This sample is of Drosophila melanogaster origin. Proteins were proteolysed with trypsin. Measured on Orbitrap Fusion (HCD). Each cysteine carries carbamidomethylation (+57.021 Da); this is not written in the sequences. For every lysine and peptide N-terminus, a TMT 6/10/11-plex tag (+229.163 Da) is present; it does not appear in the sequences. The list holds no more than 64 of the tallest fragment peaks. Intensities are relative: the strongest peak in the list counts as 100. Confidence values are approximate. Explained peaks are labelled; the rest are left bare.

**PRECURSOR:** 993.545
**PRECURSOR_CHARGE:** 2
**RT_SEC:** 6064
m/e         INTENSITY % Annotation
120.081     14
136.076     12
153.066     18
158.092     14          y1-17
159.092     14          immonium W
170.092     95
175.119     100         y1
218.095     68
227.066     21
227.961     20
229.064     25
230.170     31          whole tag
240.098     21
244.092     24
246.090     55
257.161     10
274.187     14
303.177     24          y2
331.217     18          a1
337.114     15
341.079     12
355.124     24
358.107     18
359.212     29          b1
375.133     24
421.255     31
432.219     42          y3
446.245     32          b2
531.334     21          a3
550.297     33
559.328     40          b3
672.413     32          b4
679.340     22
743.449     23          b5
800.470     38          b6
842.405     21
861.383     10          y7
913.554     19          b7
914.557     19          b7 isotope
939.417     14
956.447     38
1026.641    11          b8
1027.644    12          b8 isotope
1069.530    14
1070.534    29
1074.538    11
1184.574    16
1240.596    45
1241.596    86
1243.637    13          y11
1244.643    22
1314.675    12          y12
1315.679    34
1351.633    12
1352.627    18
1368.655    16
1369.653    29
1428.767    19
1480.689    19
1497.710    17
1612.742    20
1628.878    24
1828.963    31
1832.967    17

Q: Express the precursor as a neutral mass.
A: A neutral mass of 1985.075 Da follows from (m/z − 1.00728) × 2.

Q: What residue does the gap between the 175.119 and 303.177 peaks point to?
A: Spacing 128.058 -> glutamine (Q), residue mass 128.059.

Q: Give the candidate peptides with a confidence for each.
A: ESLLAGIIVAGWDEQR [99%]

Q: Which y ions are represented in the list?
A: y1, y2, y3, y7, y11 and y12.